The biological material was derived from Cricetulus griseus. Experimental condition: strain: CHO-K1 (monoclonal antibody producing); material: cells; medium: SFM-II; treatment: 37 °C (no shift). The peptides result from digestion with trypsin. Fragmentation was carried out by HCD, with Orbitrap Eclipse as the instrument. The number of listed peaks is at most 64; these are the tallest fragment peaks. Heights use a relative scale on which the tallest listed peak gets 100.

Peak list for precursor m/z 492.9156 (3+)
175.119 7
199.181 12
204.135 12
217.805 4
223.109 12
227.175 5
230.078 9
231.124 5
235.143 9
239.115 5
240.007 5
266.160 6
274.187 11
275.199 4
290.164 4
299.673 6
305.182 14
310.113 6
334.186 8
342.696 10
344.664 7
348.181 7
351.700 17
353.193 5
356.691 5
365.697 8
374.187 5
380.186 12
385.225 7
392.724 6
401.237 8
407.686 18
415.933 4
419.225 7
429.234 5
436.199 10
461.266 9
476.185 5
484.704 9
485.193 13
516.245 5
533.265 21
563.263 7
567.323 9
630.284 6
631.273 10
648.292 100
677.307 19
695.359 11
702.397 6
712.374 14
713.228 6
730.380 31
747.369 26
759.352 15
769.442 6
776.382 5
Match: KHTLSYVDNNTGK, very high
PTMs: none
Chemical formula: C63H101N19O22
Monoisotopic mass: 1475.7369 Da
Error: -8.0 ppm
Intensity explained: 48%
Bonds covered: 8 of 12
Neutral mass: 1475.725 Da
Stretches of unproven order: K1-H2, T3-S5, G12-K13
Fragment matches:
| m/z | ion |
|---|---|
| 204.135 | y_2 |
| 230.078 | internal DN |
| 239.115 | internal HT |
| 266.160 | b_2 |
| 305.182 | y_3 |
| 356.691 | b_6-H2O²⁺ |
| 365.697 | b_6²⁺ |
| 374.187 | y_7²⁺ |
| 419.225 | y_4 |
| 516.245 | y_5-NH3 |
| 533.265 | y_5 |
| 567.323 | b_5 |
| 630.284 | y_6-H2O |
| 631.273 | y_6-NH3 |
| 648.292 | y_6 |
| 702.397 | a_6 |
| 712.374 | b_6-H2O |
| 730.380 | b_6 |
| 747.369 | y_7 |